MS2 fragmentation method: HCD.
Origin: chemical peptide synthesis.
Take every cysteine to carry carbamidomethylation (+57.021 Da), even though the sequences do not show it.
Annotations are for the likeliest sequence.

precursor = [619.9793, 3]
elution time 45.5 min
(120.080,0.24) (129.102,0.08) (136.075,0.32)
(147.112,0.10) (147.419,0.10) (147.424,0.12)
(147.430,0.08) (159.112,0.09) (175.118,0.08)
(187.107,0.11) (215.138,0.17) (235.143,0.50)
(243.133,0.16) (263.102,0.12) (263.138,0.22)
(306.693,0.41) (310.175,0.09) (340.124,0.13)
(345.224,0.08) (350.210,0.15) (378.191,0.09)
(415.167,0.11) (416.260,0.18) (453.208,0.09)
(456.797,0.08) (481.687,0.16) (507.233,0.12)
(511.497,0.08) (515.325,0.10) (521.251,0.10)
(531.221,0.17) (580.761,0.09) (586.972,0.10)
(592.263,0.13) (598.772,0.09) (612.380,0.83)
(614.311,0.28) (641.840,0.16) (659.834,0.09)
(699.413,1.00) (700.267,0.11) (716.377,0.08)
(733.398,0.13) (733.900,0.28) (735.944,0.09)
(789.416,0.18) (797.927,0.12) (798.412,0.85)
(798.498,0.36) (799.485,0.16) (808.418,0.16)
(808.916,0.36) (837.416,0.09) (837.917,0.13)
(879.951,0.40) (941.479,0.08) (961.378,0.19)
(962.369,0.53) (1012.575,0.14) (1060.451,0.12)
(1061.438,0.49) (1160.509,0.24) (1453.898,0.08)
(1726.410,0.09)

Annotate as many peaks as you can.
mz,ion
120.08,imm F
175.12,y1
306.69,y6^2+
345.22,y3
350.21,y7^2+
415.17,b7-NH3^2+
416.26,y4
515.33,y5
612.38,y6
614.31,parent-NH3^3+
699.41,y7
961.38,b8
1012.58,y10
1060.45,b9

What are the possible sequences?
HNLSCSFDVVSPVAGLR
Certainty: 99%

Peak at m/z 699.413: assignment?
That's y7 at m/z 699.413, in other words the last 7 residues (SPVAGLR), charge 1+.

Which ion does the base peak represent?
Identity of m/z 699.413: y7 - the last 7 residues (SPVAGLR), charge 1+.

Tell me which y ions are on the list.
y1, y3, y4, y5, y6, y7 and y10.